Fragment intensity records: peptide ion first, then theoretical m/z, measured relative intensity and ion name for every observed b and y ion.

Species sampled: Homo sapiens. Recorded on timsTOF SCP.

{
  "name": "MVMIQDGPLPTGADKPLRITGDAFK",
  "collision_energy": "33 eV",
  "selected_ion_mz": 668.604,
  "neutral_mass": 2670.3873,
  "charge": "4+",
  "mzs": [231.116, 269.137, 294.181, 362.157, 365.218, 454.253, 475.241, 480.245, 537.267, 603.299, 623.369, 638.314, 680.883, 744.912, 775.348, 795.436, 826.413, 843.962, 900.504, 949.031, 977.541, 1035.055, 1117.636],
  "intensities": [384, 657, 531, 988, 216, 736, 589, 205, 373, 426, 605, 373, 579, 562, 610, 762, 647, 999, 479, 547, 579, 526, 294],
  "annotation": ["b2", "y5^2", "y2", "b3", "y3", "y8^2", "b4", "y4", "y5", "b5", "y11^2", "y6", "y12^2", "y14^2", "b7", "y15^2", "b16^2", "y16^2", "y17^2", "y18^2", "y19^2", "y20^2", "y10"]
}

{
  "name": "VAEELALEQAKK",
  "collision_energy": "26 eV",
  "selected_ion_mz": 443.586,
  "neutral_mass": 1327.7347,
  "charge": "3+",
  "mzs": [346.245, 429.198, 450.779, 474.303, 515.301, 542.282, 579.822, 603.346, 613.319, 615.340, 716.430, 787.467, 900.551, 1029.594, 1158.636],
  "intensities": [604, 386, 272, 509, 540, 559, 586, 858, 372, 527, 241, 999, 191, 232, 345],
  "annotation": ["y3", "b4", "y8^2", "y4", "y9^2", "b5", "y10^2", "y5", "b6", "y11^2", "y6", "y7", "y8", "y9", "y10"]
}

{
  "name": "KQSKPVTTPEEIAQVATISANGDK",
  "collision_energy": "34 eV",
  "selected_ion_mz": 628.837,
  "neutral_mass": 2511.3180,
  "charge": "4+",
  "mzs": [296.140, 319.161, 403.206, 433.204, 435.756, 472.288, 484.282, 504.241, 548.803, 569.341, 591.273, 613.325, 668.409, 669.867, 704.357, 705.385, 769.415, 769.457, 805.405, 854.467, 870.504, 876.442, 975.511, 1103.569, 1174.606, 1225.642, 1409.763],
  "intensities": [309, 343, 444, 425, 454, 167, 268, 366, 463, 173, 999, 643, 271, 284, 781, 325, 407, 274, 328, 356, 28, 529, 233, 79, 176, 66, 104],
  "annotation": ["y6^2", "y3", "y8^2", "y4", "b8^2", "b4", "b9^2", "y5", "b10^2", "b5", "y6", "b11^2", "b6", "b12^2", "y7", "b13^2", "b14^2", "b7", "y8", "b16^2", "b8", "y9", "y10", "y11", "y12", "b11", "b13"]
}

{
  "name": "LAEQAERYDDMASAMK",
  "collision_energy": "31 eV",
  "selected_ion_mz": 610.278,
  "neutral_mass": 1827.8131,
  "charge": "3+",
  "mzs": [278.153, 314.171, 349.190, 377.167, 436.222, 442.230, 507.260, 513.267, 538.754, 594.263, 596.267, 638.300, 642.309, 658.784, 661.788, 694.303, 740.822, 753.327, 758.332, 798.410, 822.853, 858.372, 868.354, 1031.417, 1191.528],
  "intensities": [157, 248, 663, 363, 449, 303, 289, 201, 283, 503, 160, 201, 162, 303, 286, 575, 344, 146, 773, 28, 883, 999, 135, 259, 209],
  "annotation": ["y2", "b3", "y3", "y7^2", "y4", "b4", "y5", "b5", "b9^2", "y10^2", "b10^2", "y6", "b6", "y11^2", "b11^2", "y12^2", "b13^2", "y7", "y13^2", "b7", "y14^2", "y15^2", "y8", "y9", "b10"]
}

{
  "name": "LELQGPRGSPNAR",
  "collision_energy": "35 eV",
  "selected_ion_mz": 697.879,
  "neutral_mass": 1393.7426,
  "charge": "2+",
  "mzs": [243.134, 356.218, 484.277, 601.305, 794.452, 851.473],
  "intensities": [739, 217, 619, 293, 999, 695],
  "annotation": ["b2", "b3", "b4", "y6", "b7", "b8"]
}

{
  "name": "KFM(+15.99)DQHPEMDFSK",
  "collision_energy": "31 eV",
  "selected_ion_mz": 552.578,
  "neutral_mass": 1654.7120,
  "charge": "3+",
  "mzs": [234.145, 276.171, 381.213, 402.179, 423.206, 427.192, 496.240, 515.227, 538.233, 580.747, 617.264, 627.281, 638.260, 666.292, 690.782, 755.310, 756.323, 764.316, 803.350, 853.376, 990.435, 1233.521],
  "intensities": [714, 529, 440, 839, 589, 767, 315, 600, 886, 708, 511, 999, 993, 434, 624, 428, 268, 589, 833, 749, 291, 619],
  "annotation": ["y2", "b2", "y3", "b6^2", "b3", "y7^2", "y4", "b8^2", "b4", "b9^2", "y10^2", "y5", "b10^2", "b5", "y11^2", "b12^2", "y6", "y12^2", "b6", "y7", "y8", "y10"]
}

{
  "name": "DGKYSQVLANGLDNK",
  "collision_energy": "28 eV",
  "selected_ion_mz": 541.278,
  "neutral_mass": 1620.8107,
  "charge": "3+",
  "mzs": [464.214, 660.331, 661.341, 679.305, 731.368, 778.373, 844.452],
  "intensities": [999, 623, 730, 687, 451, 677, 849],
  "annotation": ["b4", "y6", "y12^2", "b6", "y7", "b7", "y8"]
}

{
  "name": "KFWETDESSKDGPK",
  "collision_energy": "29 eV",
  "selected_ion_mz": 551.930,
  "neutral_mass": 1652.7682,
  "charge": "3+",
  "mzs": [301.187, 359.690, 416.214, 424.211, 468.709, 481.725, 544.309, 596.770, 631.341, 677.302, 689.810, 692.340, 718.373, 763.344, 807.367, 847.416, 936.410, 962.443, 1192.533],
  "intensities": [464, 636, 215, 712, 808, 645, 124, 545, 167, 583, 999, 225, 272, 598, 315, 416, 196, 263, 291],
  "annotation": ["y3", "y7^2", "y4", "y8^2", "b7^2", "y9^2", "y5", "y11^2", "y6", "b11^2", "y12^2", "b5", "y7", "y13^2", "b6", "y8", "b7", "y9", "y11"]
}

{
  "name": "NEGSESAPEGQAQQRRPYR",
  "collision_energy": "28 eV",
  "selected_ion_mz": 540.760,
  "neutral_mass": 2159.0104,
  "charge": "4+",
  "mzs": [388.146, 517.189, 630.339, 694.861, 743.387, 778.906, 822.422, 958.375],
  "intensities": [164, 191, 657, 348, 401, 999, 480, 256],
  "annotation": ["b4", "b5", "y10^2", "y11^2", "y12^2", "y13^2", "y14^2", "b10"]
}

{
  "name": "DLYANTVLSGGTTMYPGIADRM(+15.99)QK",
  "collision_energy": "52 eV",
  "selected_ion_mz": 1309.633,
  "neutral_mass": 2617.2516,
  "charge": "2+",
  "mzs": [578.308, 678.309, 764.372, 977.494, 1031.530, 1192.584],
  "intensities": [999, 865, 855, 855, 639, 618],
  "annotation": ["y4", "b6", "y6", "b9", "y9", "b12"]
}

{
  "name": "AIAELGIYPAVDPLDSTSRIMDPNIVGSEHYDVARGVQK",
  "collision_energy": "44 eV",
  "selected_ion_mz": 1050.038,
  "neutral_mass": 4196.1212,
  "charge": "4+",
  "mzs": [385.208, 431.261, 498.292, 555.314, 658.399, 668.398, 831.461, 934.984, 999.551],
  "intensities": [474, 316, 604, 604, 266, 726, 999, 726, 819],
  "annotation": ["b4", "y4", "b5", "b6", "y6", "b7", "b8", "y17^2", "b10"]
}

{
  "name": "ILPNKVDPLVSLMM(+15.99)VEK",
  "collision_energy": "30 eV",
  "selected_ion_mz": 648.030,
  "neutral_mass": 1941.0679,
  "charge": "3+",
  "mzs": [375.224, 427.212, 439.261, 581.814, 653.300, 752.909, 766.384, 780.461, 853.416, 858.457, 952.484, 990.598],
  "intensities": [534, 680, 749, 999, 508, 612, 551, 715, 706, 594, 405, 405],
  "annotation": ["y3", "y7^2", "b8^2", "y10^2", "y5", "y13^2", "y6", "b7", "y7", "y15^2", "y8", "b9"]
}

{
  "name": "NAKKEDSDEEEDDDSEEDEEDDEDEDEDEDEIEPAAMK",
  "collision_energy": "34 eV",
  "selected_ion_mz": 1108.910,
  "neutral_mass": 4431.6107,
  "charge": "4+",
  "mzs": [278.153, 517.280, 646.323, 759.407, 888.406, 888.450],
  "intensities": [548, 725, 999, 688, 420, 61],
  "annotation": ["y2", "y5", "y6", "y7", "b8", "y8"]
}

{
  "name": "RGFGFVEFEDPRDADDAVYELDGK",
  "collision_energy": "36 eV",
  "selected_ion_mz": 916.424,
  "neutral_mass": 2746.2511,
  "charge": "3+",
  "mzs": [432.245, 561.288, 724.351, 782.368, 894.457, 962.927, 1184.537],
  "intensities": [999, 333, 638, 990, 657, 657, 398],
  "annotation": ["y4", "y5", "y6", "y14^2", "y8", "b17^2", "b10"]
}